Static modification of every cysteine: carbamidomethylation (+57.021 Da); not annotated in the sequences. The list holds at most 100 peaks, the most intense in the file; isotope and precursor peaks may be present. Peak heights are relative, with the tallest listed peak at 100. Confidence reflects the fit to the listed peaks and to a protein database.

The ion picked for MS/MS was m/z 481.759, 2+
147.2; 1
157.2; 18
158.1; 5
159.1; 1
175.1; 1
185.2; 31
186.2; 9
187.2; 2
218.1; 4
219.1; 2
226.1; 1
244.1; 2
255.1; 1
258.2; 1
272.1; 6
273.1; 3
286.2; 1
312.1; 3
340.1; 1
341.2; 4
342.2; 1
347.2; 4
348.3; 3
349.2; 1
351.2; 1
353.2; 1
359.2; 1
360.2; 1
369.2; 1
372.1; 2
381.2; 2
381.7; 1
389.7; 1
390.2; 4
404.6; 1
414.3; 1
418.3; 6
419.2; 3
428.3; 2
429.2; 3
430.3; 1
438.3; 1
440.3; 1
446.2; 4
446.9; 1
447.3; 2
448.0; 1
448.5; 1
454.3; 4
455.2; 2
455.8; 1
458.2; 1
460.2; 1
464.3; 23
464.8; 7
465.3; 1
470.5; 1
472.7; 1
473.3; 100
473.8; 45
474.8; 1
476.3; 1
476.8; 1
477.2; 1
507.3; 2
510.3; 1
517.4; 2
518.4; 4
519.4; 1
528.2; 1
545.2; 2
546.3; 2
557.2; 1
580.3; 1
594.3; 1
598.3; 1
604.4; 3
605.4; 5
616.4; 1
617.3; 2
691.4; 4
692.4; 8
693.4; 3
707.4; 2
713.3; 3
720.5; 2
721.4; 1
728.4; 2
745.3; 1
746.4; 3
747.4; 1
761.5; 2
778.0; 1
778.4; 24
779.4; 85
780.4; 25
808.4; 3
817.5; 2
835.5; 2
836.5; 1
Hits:
#1 ALSSSVAEAK (firm)
Calculated monoisotopic mass: 961.5080 Da | Explained intensity: 20% | Backbone bonds with an ion: 7 of 9 | Neutral mass: 961.503 Da | Order not fixed by the main ion series: A1-L2, A9-K10
Assigned peaks:
| m/z | ion |
|---|---|
| 218.1 | y2 |
| 347.2 | y3 |
| 418.3 | y4 |
| 604.4 | y6 |
| 691.4 | y7 |
| 778.4 | y8 |
| 185.2 | b2 |
| 272.1 | b3 |
| 446.2 | b5 |
| 341.2 | b4-H2O |
| 428.3 | b5-H2O |
| 157.2 | a2 |

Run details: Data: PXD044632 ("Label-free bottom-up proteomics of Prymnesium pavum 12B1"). Species: Prymnesium parvum. Conditions of this sample: strain: 12B1; material: lyophilized cell pellet; extract: tryptic peptides (urea/SDS lysate). The protease here was trypsin. Mass spectrometer Orbitrap Fusion, fragmentation CID. Fragments were measured at unit resolution, so match them within 0.5 m/z.